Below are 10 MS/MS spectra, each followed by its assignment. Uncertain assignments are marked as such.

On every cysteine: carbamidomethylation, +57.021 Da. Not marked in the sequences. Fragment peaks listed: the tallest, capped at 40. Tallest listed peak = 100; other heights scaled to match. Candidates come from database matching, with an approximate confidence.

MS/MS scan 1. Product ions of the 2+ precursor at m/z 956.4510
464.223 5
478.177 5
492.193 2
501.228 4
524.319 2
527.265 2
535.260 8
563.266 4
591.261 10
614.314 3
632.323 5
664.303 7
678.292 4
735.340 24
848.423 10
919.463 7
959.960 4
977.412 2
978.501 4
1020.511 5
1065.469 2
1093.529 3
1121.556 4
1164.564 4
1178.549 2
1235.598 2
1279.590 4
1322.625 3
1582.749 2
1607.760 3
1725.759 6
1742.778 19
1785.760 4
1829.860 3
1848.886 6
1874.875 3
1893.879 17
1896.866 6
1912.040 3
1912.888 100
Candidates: unidentified
Precursor neutral mass: 1910.887 Da

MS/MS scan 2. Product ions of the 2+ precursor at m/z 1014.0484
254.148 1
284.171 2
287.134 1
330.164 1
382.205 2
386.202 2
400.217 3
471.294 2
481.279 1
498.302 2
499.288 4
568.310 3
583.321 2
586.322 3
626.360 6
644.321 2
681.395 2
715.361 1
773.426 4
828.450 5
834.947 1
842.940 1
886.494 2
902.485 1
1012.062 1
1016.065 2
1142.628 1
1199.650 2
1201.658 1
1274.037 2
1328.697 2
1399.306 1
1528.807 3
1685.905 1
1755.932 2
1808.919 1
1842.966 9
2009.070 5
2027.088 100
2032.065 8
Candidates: no confident match
Precursor neutral mass: 2026.082 Da

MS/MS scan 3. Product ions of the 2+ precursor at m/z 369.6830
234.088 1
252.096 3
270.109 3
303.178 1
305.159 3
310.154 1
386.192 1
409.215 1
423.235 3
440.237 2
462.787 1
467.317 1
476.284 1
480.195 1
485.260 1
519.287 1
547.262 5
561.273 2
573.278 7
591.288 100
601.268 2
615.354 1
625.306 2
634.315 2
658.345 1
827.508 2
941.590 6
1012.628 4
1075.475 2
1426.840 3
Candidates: none found
Precursor neutral mass: 737.351 Da

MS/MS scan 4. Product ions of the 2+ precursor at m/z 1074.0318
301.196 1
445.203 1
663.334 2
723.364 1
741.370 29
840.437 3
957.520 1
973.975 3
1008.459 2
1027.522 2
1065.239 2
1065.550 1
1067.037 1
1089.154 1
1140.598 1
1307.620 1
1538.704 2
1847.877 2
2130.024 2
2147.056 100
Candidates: no confident match
Precursor neutral mass: 2146.049 Da

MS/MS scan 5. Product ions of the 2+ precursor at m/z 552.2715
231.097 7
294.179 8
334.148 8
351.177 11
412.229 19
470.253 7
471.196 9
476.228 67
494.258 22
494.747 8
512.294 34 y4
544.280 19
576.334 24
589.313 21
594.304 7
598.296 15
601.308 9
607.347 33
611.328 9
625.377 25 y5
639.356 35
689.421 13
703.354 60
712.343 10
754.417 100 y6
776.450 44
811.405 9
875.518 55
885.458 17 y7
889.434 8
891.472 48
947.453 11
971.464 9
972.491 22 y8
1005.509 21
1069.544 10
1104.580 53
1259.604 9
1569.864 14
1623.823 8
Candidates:
1. MSMEISIHR 95%
Elemental formula: C45H78N14O14S2 | Mass error: +1.9 ppm | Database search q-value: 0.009 | Source protein: Serine/threonine-protein kinase PLK1 (Plk1, Q07832) | Protein's organism: Mus musculus | Precursor neutral mass: 1102.528 Da

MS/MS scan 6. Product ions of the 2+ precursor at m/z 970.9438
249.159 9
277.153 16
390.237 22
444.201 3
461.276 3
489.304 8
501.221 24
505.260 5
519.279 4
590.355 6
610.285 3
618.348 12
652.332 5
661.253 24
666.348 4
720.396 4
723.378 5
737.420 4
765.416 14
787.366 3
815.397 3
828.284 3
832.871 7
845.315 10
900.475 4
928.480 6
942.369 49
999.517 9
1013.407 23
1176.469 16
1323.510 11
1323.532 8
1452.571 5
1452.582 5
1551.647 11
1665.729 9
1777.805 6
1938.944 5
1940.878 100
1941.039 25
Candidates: not identified
Precursor neutral mass: 1939.873 Da

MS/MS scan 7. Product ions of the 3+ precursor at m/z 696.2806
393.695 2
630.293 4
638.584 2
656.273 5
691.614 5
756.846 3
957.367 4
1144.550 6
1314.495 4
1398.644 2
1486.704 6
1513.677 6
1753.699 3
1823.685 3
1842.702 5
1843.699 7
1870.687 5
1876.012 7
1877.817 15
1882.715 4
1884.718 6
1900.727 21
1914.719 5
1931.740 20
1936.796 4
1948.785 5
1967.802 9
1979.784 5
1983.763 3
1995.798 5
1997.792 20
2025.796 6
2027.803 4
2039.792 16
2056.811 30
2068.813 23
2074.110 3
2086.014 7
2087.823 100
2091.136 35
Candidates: not identified
Precursor neutral mass: 2085.820 Da

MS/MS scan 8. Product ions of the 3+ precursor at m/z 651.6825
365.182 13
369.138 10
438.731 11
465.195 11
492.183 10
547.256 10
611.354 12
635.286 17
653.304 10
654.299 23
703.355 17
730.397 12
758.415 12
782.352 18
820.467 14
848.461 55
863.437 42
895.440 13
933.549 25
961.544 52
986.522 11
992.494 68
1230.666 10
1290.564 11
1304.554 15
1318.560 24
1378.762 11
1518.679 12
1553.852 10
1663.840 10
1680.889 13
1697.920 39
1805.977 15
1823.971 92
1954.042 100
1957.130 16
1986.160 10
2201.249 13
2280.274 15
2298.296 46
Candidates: no peptide assigned
Precursor neutral mass: 1952.026 Da

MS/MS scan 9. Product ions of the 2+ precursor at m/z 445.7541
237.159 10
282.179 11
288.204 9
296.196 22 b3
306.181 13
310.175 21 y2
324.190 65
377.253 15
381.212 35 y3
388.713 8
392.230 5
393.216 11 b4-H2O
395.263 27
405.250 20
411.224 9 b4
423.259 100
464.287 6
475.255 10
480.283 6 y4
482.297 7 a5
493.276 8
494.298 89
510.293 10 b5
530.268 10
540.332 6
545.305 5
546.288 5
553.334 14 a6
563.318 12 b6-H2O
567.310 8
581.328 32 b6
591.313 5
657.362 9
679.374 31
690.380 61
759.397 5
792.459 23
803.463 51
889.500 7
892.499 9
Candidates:
1. VPVDVAYK 40%
Precursor neutral mass: 889.494 Da

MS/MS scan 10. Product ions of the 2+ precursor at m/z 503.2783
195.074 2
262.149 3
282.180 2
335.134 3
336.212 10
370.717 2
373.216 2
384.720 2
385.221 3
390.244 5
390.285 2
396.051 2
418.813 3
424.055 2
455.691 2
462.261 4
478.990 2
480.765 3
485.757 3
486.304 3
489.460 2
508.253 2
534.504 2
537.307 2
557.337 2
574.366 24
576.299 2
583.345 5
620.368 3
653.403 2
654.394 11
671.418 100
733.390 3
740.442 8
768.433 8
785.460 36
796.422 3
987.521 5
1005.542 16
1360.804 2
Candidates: no confident match
Precursor neutral mass: 1004.542 Da

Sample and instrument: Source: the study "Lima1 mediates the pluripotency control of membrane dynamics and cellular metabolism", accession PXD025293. The sample analysed here came from Mus musculus. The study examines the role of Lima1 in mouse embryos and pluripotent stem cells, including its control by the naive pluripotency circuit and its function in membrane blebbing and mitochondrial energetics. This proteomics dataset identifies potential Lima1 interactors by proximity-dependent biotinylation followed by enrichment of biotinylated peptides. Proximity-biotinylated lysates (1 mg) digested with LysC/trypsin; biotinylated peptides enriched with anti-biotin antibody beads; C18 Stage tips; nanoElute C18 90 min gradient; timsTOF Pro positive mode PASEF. The digestion used trypsin. The instrument used was timsTOF Pro. Peaks come from MaxQuant's processed lists, in which most multiply charged fragments are given as 1+.